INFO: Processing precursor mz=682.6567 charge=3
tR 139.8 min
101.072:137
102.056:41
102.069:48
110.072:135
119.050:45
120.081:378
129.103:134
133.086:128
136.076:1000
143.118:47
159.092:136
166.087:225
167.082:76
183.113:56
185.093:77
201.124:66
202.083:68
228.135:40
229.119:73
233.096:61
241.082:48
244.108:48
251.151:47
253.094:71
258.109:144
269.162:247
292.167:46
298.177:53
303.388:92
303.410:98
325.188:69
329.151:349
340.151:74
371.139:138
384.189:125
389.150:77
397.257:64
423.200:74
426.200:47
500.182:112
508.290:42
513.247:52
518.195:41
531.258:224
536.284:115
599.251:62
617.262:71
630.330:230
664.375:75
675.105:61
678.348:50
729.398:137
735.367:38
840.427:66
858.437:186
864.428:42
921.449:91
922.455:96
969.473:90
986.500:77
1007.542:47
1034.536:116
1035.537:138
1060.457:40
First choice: EMQEVESNLQEVVFDHL (0.98)
Molecular formula: C88H136N22O32S | Monoisotopic mass: 2044.9412 Da | Share of listed intensity explained: 39% | Peptide ends: one end was not made by the enzyme
Annotated peaks:
* 269.16 = y2
* 384.19 = y3
* 531.26 = y4
* 630.33 = y5
* 729.40 = y6
* 858.44 = y7
* 986.50 = y8
* 389.15 = b3
* 518.20 = b4
* 617.26 = b5
* 1060.46 = b9
* 251.15 = y2-H2O
* 513.25 = y4-H2O
* 840.43 = y7-H2O
* 969.47 = y8-NH3
* 371.14 = b3-H2O
* 500.18 = b4-H2O
* 599.25 = b5-H2O
* 102.06 = a1
* 233.10 = a2
* 101.07 = Q immonium
* 110.07 = H immonium
* 120.08 = F immonium

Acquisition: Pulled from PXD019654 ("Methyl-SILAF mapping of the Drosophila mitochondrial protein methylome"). The sample was obtained from Drosophila melanogaster. Digestion: trypsin. Which fragmentation method? HCD.